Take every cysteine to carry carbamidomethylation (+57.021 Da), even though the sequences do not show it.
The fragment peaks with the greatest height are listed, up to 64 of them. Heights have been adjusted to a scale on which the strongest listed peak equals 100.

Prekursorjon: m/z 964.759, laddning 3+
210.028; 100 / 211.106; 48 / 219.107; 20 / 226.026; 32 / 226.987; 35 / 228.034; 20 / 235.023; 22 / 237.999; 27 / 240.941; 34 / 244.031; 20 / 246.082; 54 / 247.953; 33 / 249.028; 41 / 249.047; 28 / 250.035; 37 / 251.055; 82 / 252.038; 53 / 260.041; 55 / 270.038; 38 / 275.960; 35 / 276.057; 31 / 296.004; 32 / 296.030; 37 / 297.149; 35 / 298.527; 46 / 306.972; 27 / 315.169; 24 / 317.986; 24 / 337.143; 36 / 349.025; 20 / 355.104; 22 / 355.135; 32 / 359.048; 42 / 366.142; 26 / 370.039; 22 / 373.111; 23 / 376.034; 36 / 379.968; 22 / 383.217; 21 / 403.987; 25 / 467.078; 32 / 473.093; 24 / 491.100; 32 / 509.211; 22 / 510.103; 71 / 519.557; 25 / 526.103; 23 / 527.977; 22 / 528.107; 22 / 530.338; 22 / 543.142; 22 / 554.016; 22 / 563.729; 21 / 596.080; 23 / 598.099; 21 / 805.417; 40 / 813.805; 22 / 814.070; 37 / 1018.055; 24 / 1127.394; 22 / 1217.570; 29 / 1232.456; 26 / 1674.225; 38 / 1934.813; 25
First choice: TVPEQENDESDTSPESNEVATNTAATR [low]
Neutral mass: 2891.255 Da
Fragment matches:
805.417 → y8+
1217.570 → y12-NH3+

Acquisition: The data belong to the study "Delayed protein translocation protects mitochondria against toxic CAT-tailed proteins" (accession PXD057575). organism=Saccharomyces cerevisiae. Experimental condition: material: cells; treatment: GFP-Trap pull-down of NS-mtGFP; medium: SLac-Ura with 0.5% galactose; time: 20 h growth; extract: on-bead tryptic digest. Protein cleavage by trypsin. Instrument for these spectra: impact II. Charge deconvolution was applied to those fragments whose charge was readable.